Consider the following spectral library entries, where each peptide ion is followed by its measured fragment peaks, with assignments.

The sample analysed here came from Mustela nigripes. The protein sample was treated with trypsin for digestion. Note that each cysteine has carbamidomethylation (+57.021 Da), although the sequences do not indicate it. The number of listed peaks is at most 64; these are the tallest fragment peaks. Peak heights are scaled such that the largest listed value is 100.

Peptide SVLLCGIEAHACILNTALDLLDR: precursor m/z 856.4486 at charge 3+
173.129	15;
175.119	29 = y1;
187.108	100 = b2;
199.181	23 = int. LL-CO;
201.124	6;
209.103	8 = int. AH;
218.060	6 = int. CG;
227.175	13 = int. LL;
233.128	7;
255.170	10;
274.121	8 = int. LC;
300.192	73 = b3;
331.142	11 = int. LCG;
413.276	9 = b4;
516.315	35 = y4;
579.289	9;
621.320	23;
631.341	18 = y5;
640.291	7;
668.277	13;
711.322	7;
739.318	16;
744.425	25 = y6;
759.377	7;
778.387	6;
781.374	6;
807.400	8;
812.935	15 = y14^2+;
813.423	9;
815.463	24 = y7;
839.389	6;
848.447	11 = y15^2+;
852.397	10;
864.425	16;
899.350	7;
912.968	9 = y16^2+;
916.508	24 = y8;
951.451	38;
965.478	6;
989.515	6 = y18-NH3^2+;
998.018	24 = y18^2+;
1012.425	12;
1013.493	9;
1030.552	41 = y9;
1064.529	11;
1069.536	17;
1070.013	13;
1078.044	45 = y19^2+;
1079.517	15;
1125.525	17;
1126.076	6;
1126.554	14;
1134.577	23 = y20^2+;
1143.635	31 = y10;
1191.128	14 = y21^2+;
1238.603	6;
1239.578	11;
1256.724	17 = y11;
1257.753	10;
1416.751	39 = y12;
1487.785	43 = y13;
1624.861	18 = y14;
1695.867	10;
1696.901	8
Estimated probability: 99%

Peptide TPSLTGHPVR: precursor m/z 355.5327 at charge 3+
171.113	4 = a2;
173.129	14;
175.119	12 = y1;
175.138	2;
185.092	3;
185.165	3;
186.124	5 = y3^2+;
187.145	1;
193.096	1;
197.129	2;
199.108	2 = b2;
199.183	1;
201.123	5;
212.140	2;
223.108	2;
227.115	5;
249.160	2;
254.146	1;
254.654	3 = y4^2+;
266.999	15;
267.999	3;
268.977	5;
274.187	3 = y2;
283.159	4 = y5^2+;
285.010	100;
296.135	3 = int. TGH;
298.175	2 = int. PSL;
321.851	6 = y9^3+;
325.147	2;
326.183	2;
333.687	5 = y6^2+;
339.040	2;
371.240	22 = y3;
373.081	2;
379.174	2;
381.220	1 = b4-H2O;
390.230	3 = y7^2+;
406.188	1;
407.167	4;
414.238	1;
419.239	4;
425.253	1;
433.744	5 = y8^2+;
434.238	4;
439.254	2;
450.252	2;
460.289	3;
496.250	5;
508.298	4 = y4;
520.251	2;
526.302	2;
533.330	4;
538.338	1;
547.303	2;
565.320	10 = y5;
603.287	2;
609.328	2;
621.294	1;
666.369	15 = y6;
688.399	1;
692.391	5;
779.455	3 = y7;
866.489	4 = y8;
867.481	2
Estimated probability: 99%

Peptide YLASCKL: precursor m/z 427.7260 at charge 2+
181.099	1;
185.129	4 = int. LA;
197.127	1;
198.124	2;
204.138	2;
210.089	4;
213.034	2;
220.075	2 = int. SC-CO;
231.252	1;
242.186	1 = y2-H2O;
243.170	4 = y2-NH3;
248.070	13 = int. SC;
249.160	100 = a2;
250.132	1;
260.197	32 = y2;
260.232	2;
271.122	10;
272.106	11;
272.161	1 = int. LAS;
273.104	3;
277.155	17 = b2;
289.133	36 = int. CK;
289.178	1;
289.190	2;
301.096	24 = int. ASC-H2O;
319.107	8 = int. ASC;
326.759	1;
348.193	1 = b3;
354.141	3;
356.280	1;
362.190	1;
369.787	1;
370.276	2;
370.776	2;
376.164	8 = int. SCK;
386.148	1;
391.796	6;
394.173	2;
402.218	2 = y3-H2O;
405.796	2;
414.181	2;
420.227	18 = y3;
432.194	2 = int. LASC;
447.203	7 = int. ASCK;
465.210	5;
467.227	2;
489.245	2 = y4-H2O;
507.258	20 = y4;
542.276	2;
560.285	14 = y5-H2O;
578.296	56 = y5;
580.292	2;
673.381	2;
674.364	1;
691.379	18 = y6;
691.516	2;
754.422	2
Estimated probability: 99%

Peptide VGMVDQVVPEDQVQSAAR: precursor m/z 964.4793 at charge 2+
175.120	3 = y1;
186.077	3;
189.070	2 = int. GM;
200.140	2 = int. QV-CO;
204.087	5;
227.068	1;
228.135	2 = int. QV;
243.117	2;
244.093	6 = int. DQ;
288.137	11 = b3;
326.134	2;
342.186	2;
343.162	9 = int. VDQ;
359.213	3 = a4;
387.207	3 = b4;
397.205	2;
400.182	2;
403.166	4 = int. GMVD;
404.226	2 = y4;
442.231	6 = int. VDQV;
484.224	2 = b5-H2O;
499.245	2;
502.232	4 = b5;
515.265	2 = y5-NH3;
519.266	2;
531.223	4;
532.280	2 = y5;
541.299	2;
543.247	2;
554.299	2;
569.255	1 = int. PEDQV;
585.275	3;
598.316	3;
602.299	3 = a6;
612.279	3 = b6-H2O;
613.267	4 = b6-NH3;
630.294	9 = b6;
653.359	2;
684.341	3;
701.360	2 = a7;
711.342	2 = b7-H2O;
712.335	3 = b7-NH3;
729.357	12 = b7;
759.411	10 = y7;
766.316	2;
828.415	2 = b8;
874.439	6 = y8;
875.771	2;
918.408	2;
928.662	2;
1003.485	4 = y9;
1082.521	2 = y10-H2O;
1083.515	3 = y10-NH3;
1088.542	2;
1100.534	100 = y10;
1182.582	2 = y11-NH3;
1199.601	38 = y11;
1298.670	13 = y12;
1353.589	1;
1409.721	3 = y13-NH3;
1426.725	5 = y13;
1525.759	2;
1531.619	7;
1541.749	12 = y14
Estimated probability: 99%

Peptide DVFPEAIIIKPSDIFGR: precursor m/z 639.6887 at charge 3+
171.112	6;
173.127	7;
175.120	5 = y1;
175.143	6;
183.112	6;
185.128	20 = int. AI;
185.167	5;
187.107	88 = a2;
197.128	8;
199.107	11 = int. PE-CO;
199.179	7;
201.123	5 = int. DI-CO;
203.066	5 = int. SD;
215.102	36 = b2;
227.102	21 = int. PE;
229.119	5 = int. DI;
230.077	4;
242.186	10 = int. IK;
245.129	7 = int. FP;
270.145	5;
294.794	5;
298.139	64 = int. PEA;
298.211	8 = int. AII;
314.170	8 = int. EAI;
326.169	7;
341.106	8;
358.091	5;
359.118	6;
383.228	13;
389.180	6;
396.204	12 = y7^2+;
411.222	36 = int. PEAI;
441.197	11;
460.251	8 = y8^2+;
482.184	5;
492.292	11 = y4;
510.183	6;
519.297	8 = y14^3+;
524.307	26 = int. PEAII;
527.209	8;
531.308	5;
558.290	8;
573.333	8 = y10^2+;
623.340	13;
637.395	7;
665.401	8 = y12^2+;
665.895	9;
671.372	9;
694.347	8 = y6;
729.925	9 = y13^2+;
752.394	12;
777.385	9;
778.444	28 = y14^2+;
778.948	29 = y14^2+ isotope;
791.402	100 = y7;
852.485	10;
865.468	12;
919.498	44 = y8;
980.502	14;
1032.576	42 = y9;
1050.578	5;
1093.582	8;
1145.656	29 = y10;
1165.626	7
Estimated probability: 99%